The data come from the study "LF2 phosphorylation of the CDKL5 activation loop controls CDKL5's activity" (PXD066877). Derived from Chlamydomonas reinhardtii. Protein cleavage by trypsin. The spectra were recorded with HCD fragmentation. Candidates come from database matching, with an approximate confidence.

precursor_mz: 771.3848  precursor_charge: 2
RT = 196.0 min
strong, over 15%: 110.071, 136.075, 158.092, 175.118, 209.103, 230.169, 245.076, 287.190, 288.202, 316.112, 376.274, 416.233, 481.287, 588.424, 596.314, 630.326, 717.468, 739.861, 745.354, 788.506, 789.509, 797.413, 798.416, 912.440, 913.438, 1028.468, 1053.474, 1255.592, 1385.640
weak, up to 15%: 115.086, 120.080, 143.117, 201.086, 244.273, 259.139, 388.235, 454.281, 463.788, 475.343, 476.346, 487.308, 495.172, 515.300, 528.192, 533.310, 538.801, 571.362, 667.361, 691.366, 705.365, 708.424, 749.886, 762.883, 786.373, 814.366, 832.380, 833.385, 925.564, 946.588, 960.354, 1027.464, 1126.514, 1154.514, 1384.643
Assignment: [+229.1629]-GEVN[+0.9840]DSYGTITR
Estimated probability: 99%
Competing matches: -
Cleavages seen: 7 of 11; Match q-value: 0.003; Source protein: 1,3-beta-glucan synthase (CHLRE_13g574900v5, A0A2K3CZX6); Protein positions: 566-577; Organism: Chlamydomonas reinhardtii; Observed mass: 1540.755 Da; Order taken from the database: Y7-T11
Peak identities: imm Y = 136.075; y1-NH3 = 158.092; y1 = 175.118; tag ion = 230.169; y2-NH3 = 259.139; b1 = 287.190; a2 = 388.235; b2 = 416.233; a3 = 487.308; b3 = 515.300; b4 = 630.326; b5 = 745.354; y7 = 797.413; b6 = 832.380; b6 isotope = 833.385; y8 = 912.440; y9 = 1027.464